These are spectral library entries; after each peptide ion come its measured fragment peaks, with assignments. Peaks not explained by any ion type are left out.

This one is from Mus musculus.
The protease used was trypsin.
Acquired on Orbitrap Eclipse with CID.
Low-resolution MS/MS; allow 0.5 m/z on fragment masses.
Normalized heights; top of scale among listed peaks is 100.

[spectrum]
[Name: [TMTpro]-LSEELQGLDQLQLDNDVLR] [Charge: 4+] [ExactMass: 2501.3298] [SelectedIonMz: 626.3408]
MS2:
438.86   56% = b5^2
531.35   32% = b7^2
598.35   33% = y5-18 or y10-18^2
714.33   13% = y6-17
721.33   13% = y12^2
731.44   23% = y6
732.46   8% = y6 13C
750.34   100% = y13^2
763.40   72% = b4
764.49   17% = b4 13C
766.04   30% = b11^2
814.36   78% = y14^2
830.03   7% = b12^2
844.42   19% = y7
845.48   10% = y7 13C
876.65   8% = b5
972.62   12% = y8
973.56   9% = y8 13C
Match confidence: very high

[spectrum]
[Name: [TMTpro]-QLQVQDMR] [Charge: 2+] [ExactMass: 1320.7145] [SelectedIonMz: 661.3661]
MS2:
289.11   3% = y2-17
306.17   40% = y2
433.24   9% = b1
434.19   1% = b1 13C
546.52   3% = b2
648.16   3% = y5
674.31   4% = b3
773.54   8% = b4
889.45   8% = y7
901.54   6% = b5
999.48   2% = b6-17
1016.68   100% = b6
1147.53   3% = b7
1148.47   1% = b7 13C
Match confidence: very high

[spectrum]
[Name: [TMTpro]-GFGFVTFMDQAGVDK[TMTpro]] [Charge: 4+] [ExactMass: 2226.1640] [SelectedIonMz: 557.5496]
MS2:
283.76   25% = y2^2 or b3^2
333.34   10% = y3^2
361.80   8% = y4^2
451.36   48% = y1
461.46   7% = y6^2
518.88   17% = y7^2
521.79   55% = b7-18^2
531.11   19% = b7^2
566.55   100% = y2 or b3
584.65   51% = y8^2
596.52   16% = b8^2
658.18   56% = y9^2
665.43   4% = y3
699.38   14% = y10-18^2
708.36   49% = y10^2
713.42   35% = b4
714.36   18% = b4 13C
722.41   7% = y4
753.67   39% = b11^2
781.90   53% = b12^2
812.51   24% = b5
813.58   9% = b5 13C
831.80   33% = y12^2 or b13^2
895.50   4% = b6-18
913.53   5% = b6
Match confidence: very high

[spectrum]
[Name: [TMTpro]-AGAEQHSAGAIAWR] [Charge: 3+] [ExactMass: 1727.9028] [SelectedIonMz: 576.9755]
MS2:
449.88   75% = b6^2
484.85   53% = y9^2
493.38   70% = b7^2
504.32   22% = b3
528.80   17% = b8^2
571.02   87% = p-18^3
592.82   13% = b10^2
616.30   23% = y5
633.39   73% = b4
634.24   13% = b4 13C
673.29   69% = y6
674.30   10% = y6 13C
684.85   16% = b12^2
744.54   87% = y7
761.43   98% = b5
831.41   100% = y8
832.40   17% = y8 13C
968.52   20% = y9
Match confidence: very high

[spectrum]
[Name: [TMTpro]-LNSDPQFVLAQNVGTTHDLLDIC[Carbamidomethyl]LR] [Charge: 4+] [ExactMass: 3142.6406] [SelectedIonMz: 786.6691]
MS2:
554.02   54% = b7^2
561.31   6% = y4
676.40   10% = y5
695.39   25% = b10^2
707.53   16% = y12^2
729.36   13% = y19^3
734.52   72% = b4
735.52   28% = b4 13C
813.85   9% = y14^2
866.01   29% = b13^2
878.16   50% = y15^2
913.86   100% = y16^2
959.38   11% = b6
969.89   38% = y17^2
1019.69   43% = y18^2
1093.44   26% = y19^2
1106.58   6% = b7
Match confidence: very high

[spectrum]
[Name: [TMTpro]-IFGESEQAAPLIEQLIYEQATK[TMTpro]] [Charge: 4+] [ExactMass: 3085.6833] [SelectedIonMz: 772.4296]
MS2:
418.35   13% = b1
451.52   32% = y1
552.44   43% = y2
553.42   11% = y2 13C
583.81   68% = b8^2
619.49   58% = b9^2
623.37   13% = y3
699.51   3% = y9^2
751.40   17% = y4 or b4
820.32   9% = y11^2 or b5-18
838.42   5% = b5
925.86   100% = y13^2
961.02   16% = y14^2
965.98   10% = b15^2
967.40   11% = b6
996.47   7% = y15^2
1022.50   12% = b16^2
1043.69   4% = y6
1104.34   10% = b17^2
1166.48   6% = b8
1237.57   18% = b9
1238.60   11% = b9 13C
Match confidence: very high